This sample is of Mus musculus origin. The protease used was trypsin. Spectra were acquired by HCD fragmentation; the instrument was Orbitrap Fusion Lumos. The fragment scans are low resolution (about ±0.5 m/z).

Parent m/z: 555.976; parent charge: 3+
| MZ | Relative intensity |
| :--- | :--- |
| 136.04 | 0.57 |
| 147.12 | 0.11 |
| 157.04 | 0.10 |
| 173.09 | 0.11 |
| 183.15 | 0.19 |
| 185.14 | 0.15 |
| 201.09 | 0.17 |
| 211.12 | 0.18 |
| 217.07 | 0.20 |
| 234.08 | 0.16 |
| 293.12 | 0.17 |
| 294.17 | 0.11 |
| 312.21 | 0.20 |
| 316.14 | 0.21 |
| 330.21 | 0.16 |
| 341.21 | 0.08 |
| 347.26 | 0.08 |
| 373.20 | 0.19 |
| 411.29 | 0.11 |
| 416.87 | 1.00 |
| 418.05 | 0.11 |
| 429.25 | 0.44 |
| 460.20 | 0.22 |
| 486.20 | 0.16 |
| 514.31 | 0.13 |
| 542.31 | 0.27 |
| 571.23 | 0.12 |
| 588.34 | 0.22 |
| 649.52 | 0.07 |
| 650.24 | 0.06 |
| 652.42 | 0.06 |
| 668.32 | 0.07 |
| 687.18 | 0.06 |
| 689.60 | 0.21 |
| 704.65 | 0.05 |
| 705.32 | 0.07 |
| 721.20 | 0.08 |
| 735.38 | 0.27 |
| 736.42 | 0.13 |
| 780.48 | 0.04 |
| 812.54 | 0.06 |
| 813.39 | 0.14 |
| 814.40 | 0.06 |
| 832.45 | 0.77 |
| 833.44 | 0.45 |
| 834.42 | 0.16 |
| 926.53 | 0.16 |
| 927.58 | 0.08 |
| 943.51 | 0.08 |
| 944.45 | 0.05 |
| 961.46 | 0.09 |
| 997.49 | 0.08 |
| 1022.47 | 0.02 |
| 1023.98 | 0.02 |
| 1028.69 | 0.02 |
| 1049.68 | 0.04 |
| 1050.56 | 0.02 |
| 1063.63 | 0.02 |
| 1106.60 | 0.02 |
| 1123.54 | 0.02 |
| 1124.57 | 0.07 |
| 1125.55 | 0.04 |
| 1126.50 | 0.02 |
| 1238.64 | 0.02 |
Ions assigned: 147.12 is y1 +K, 234.08 is y2 +S, 347.26 is y3 +L, 460.20 is y4 +L, 588.34 is y5 +Q, 735.38 is y6 +F, 832.45 is y7 +P, 416.87 is y7^2, 961.46 is y8 +E, 1124.57 is y9 +Y, 201.09 is b2 +LS, 429.25 is b4 +EV, 542.31 is b5 +I, 705.32 is b6 +Y, 217.07 is y2-NH3, 571.23 is y5-NH3, 943.51 is y8-H2O, 183.15 is b2-H2O, 312.21 is b3-H2O, 411.29 is b4-H2O, 173.09 is a2, 514.31 is a5, 330.21 is b3 or y3-NH3, 136.04 is imm Y, 736.42 is y6 M+1, 833.44 is y7 M+1, 1125.55 is y9 M+1
Leading candidate: LSEVIYEPFQLLSK
ID confidence: high
Molecular formula: C79H124N16O23; Calculated monoisotopic mass: 1664.9025 Da; Share of listed intensity explained: 67%; Protein match: Testis-expressed protein 2 (Tex2, Q6ZPJ0); Residues the ladder does not order: L1-S2, E3-V4